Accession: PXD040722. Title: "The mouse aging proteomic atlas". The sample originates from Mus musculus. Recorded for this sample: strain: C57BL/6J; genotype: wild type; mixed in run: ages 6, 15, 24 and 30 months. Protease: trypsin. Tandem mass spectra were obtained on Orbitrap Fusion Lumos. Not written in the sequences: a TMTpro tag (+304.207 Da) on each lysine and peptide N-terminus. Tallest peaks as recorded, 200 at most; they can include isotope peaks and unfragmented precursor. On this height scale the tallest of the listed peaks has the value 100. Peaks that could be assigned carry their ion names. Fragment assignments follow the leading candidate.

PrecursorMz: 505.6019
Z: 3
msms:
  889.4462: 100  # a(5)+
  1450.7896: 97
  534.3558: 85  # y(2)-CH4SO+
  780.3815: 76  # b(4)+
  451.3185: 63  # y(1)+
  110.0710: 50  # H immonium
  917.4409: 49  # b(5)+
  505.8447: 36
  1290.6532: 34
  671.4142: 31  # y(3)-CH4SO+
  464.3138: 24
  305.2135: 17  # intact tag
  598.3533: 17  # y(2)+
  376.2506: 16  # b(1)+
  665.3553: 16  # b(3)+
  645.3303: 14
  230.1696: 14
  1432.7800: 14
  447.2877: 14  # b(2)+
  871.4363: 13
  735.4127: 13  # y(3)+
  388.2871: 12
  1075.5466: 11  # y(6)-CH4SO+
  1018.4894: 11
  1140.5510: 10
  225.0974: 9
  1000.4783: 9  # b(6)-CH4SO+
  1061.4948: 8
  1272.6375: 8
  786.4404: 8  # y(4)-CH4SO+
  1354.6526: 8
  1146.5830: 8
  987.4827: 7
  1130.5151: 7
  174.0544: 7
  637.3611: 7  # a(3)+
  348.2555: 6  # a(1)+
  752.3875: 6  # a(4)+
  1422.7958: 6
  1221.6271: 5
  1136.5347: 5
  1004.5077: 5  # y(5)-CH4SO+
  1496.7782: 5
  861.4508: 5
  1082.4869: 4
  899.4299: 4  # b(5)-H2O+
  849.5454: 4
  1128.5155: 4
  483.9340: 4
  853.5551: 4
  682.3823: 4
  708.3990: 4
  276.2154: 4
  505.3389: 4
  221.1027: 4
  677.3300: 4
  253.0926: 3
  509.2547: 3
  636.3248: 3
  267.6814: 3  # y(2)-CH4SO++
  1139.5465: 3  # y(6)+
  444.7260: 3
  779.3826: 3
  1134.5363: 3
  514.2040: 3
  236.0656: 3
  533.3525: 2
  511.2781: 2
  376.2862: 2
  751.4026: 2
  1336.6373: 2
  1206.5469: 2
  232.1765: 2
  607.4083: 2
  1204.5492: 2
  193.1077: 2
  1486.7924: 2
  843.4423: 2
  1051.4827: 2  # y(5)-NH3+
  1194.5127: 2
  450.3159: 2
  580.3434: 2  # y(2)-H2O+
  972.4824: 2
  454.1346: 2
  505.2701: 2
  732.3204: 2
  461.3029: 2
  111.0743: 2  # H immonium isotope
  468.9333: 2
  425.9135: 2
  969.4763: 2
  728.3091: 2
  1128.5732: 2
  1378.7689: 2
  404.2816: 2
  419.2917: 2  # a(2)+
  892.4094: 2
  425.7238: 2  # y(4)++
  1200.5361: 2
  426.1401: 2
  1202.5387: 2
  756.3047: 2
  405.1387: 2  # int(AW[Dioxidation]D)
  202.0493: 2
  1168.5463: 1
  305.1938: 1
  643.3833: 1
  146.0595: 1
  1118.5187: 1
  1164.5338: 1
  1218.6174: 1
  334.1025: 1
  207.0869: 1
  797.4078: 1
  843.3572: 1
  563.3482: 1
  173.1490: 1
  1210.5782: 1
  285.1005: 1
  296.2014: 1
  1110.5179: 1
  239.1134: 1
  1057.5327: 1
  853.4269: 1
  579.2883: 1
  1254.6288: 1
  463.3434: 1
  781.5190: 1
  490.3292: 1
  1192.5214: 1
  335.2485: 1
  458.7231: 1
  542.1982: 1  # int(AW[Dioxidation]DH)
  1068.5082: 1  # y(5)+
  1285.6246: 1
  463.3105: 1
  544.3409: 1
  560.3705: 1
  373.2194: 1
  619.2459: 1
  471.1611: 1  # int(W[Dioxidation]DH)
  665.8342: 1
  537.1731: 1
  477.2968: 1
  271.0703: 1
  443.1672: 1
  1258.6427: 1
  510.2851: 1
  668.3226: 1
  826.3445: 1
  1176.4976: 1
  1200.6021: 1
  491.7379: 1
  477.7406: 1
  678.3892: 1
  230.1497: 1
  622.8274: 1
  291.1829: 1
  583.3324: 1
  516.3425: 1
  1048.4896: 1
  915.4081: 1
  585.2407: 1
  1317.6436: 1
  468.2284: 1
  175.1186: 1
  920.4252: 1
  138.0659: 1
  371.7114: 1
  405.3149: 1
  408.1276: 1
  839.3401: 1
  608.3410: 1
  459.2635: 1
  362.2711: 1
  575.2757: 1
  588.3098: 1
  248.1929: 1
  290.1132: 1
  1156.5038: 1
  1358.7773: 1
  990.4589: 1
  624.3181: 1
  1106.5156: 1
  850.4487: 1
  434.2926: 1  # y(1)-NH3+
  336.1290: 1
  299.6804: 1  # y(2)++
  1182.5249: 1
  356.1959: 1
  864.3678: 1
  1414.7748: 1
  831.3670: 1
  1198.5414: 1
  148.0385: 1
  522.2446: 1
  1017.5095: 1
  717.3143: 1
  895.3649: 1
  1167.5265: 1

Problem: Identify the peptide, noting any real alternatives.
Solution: AAW[Dioxidation]DHM[Oxidation]K
Posterior probability: 90%
Runners-up: -